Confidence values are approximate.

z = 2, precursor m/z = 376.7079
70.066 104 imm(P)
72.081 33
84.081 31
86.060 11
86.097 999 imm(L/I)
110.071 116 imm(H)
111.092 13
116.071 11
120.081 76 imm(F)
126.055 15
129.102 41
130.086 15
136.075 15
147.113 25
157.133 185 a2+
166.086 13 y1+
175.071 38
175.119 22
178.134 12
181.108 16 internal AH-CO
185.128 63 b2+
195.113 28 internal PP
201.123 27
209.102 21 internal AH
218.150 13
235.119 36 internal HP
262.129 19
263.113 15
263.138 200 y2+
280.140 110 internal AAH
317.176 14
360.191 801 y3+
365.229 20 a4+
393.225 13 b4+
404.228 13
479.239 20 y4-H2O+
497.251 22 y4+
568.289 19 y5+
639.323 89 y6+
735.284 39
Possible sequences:
1. LAAHPPF [almost certain, 99%]
Molecular formula: C37H53N9O8 | Mass error: -0.6 ppm | Matched intensity: 87% | Protein: Beta-galactosidase (lacZ, P00722) | Taxon: Escherichia coli | Neutral mass: 751.401 Da | Cleavage: one end was not made by the enzyme | Stretches of unproven order: none

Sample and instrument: Organism: Homo sapiens. Experimental condition: strain: SH-SY5Y; material: cell lysate tryptic digest (pooled, untreated cells); treatment: tyrosinase conversion; dose: tyrosinase:peptide 2:1. Proteolysis was carried out with trypsin. The instrument was Q Exactive.